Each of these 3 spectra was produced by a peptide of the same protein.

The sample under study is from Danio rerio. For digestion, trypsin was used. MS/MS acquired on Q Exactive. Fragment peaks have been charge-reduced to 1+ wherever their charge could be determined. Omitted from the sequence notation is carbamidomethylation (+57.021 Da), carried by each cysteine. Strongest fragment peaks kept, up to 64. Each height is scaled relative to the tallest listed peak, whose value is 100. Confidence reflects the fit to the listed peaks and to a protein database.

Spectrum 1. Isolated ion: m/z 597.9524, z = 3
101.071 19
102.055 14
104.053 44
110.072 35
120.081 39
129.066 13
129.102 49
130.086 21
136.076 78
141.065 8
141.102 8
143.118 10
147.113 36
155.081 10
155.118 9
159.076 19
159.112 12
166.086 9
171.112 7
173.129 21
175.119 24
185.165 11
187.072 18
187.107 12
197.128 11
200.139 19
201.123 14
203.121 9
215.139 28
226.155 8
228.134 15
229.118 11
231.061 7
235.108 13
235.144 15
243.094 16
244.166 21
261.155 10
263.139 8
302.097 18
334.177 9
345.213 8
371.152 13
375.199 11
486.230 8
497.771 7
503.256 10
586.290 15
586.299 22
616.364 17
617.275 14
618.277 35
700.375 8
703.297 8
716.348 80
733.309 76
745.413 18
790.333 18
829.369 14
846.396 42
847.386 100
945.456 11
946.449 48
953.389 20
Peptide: KTEEEVMVLDDQNNK
Probability correct: 0.99
Other possibilities: none in contention
Fragment annotation:
847.39  b7
716.35  b6
733.31  y6
129.10  y1-H2O
946.45  b8
104.05  immonium M
846.40  y7
147.11  y1
618.28  y5
130.09  y1-NH3
101.07  immonium Q
617.28  b5
201.12  int EV-CO
102.06  immonium E
829.37  b7-H2O
945.46  y8
229.12  int EV
375.20  y3
503.26  y4
261.16  y2
486.23  y4-NH3
231.06  int DD

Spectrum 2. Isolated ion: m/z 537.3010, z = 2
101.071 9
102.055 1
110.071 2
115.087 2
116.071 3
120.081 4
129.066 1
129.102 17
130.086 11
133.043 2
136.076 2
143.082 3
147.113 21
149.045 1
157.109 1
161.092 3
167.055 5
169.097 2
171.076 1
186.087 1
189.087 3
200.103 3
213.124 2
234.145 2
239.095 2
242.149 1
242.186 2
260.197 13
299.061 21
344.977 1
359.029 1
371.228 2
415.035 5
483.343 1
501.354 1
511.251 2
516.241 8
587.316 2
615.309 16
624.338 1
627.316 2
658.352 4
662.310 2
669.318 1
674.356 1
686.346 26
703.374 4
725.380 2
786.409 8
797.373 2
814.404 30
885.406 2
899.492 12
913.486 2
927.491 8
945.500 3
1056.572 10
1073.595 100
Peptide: RETEVAQLK
Probability correct: 0.99
Other possibilities: none in contention
Fragment annotation:
1073.60  parent
814.40  b7
686.35  b6
147.11  y1
129.10  y1-H2O
615.31  b5
260.20  y2
899.49  a8
130.09  y1-NH3
101.07  immonium Q
516.24  b4
927.49  b8
786.41  a7
658.35  a6
371.23  y3-NH3
797.37  b7-NH3
242.19  y2-H2O
587.32  a5
102.06  immonium E
669.32  b6-NH3

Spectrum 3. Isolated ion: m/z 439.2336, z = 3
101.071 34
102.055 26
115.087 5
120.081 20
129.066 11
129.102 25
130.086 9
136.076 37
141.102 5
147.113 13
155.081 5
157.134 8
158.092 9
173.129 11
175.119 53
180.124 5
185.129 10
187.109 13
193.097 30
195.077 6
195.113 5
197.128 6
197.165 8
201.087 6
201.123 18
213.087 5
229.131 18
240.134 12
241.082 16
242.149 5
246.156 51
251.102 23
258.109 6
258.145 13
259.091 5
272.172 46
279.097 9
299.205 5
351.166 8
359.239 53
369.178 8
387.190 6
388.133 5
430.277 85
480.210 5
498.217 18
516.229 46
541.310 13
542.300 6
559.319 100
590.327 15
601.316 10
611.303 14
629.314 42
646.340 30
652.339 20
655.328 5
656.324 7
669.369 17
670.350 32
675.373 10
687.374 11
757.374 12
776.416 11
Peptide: KEEELQEALAR
Probability correct: 0.99
Other possibilities: none in contention
Fragment annotation:
559.32  y5
430.28  y4
359.24  y3
175.12  y1
246.16  y2
516.23  b4
629.31  b5
101.07  immonium Q
670.35  y6-NH3
102.06  immonium E
498.22  b4-H2O
229.13  y2-NH3
669.37  y6-H2O
241.08  int EE-H2O
611.30  b5-H2O
258.15  b2
541.31  y5-H2O
240.13  b2-H2O
757.37  b6
687.37  y6
185.13  int AL
601.32  a5
158.09  y1-NH3
369.18  b3-H2O
157.13  int AL-CO
201.09  int EA
258.11  int QE
387.19  b3
388.13  int EEE
180.12  y3++
259.09  int EE
242.15  int LQ

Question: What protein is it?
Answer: Myosin-9 isoform X1 (myh9b, A0AC58J082).